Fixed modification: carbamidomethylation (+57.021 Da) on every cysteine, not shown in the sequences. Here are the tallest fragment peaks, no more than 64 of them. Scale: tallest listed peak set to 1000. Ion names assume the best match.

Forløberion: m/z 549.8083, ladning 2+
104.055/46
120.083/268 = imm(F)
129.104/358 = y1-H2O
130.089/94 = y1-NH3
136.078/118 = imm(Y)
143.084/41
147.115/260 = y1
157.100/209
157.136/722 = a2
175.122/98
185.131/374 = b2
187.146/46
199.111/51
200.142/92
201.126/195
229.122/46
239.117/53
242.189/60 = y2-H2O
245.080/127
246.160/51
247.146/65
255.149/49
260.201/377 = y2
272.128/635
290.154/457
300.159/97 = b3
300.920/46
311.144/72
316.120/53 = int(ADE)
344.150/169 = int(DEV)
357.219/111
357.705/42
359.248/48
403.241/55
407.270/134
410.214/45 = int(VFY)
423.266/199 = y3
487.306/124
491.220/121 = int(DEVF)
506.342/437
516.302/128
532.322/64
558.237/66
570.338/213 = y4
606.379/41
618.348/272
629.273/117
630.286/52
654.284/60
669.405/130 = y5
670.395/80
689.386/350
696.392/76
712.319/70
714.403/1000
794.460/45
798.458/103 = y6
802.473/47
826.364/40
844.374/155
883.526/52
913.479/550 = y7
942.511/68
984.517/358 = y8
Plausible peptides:
1. LADEVFYLK with an M+1 precursor	high
Mods: none; Chemical formula: C53H80N10O15; Calculated monoisotopic mass: 1096.5805 Da; Share of listed intensity explained: 43%; Bond coverage: 8 of 8
Looks chimeric with: GVDIPTPFPR [z=2] - b2 at 157.100 | y1 at 175.122 | b3 at 272.128 | y4 at 516.302 | y6 at 714.403 | y8 at 942.511

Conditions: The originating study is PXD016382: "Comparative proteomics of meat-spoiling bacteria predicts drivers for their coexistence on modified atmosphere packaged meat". Recorded for this sample: material: bacterial cells; medium: meat simulation medium; time: exponential growth phase. Protease for the digest: trypsin. Data were collected with HCD fragmentation on Q Exactive HF-X.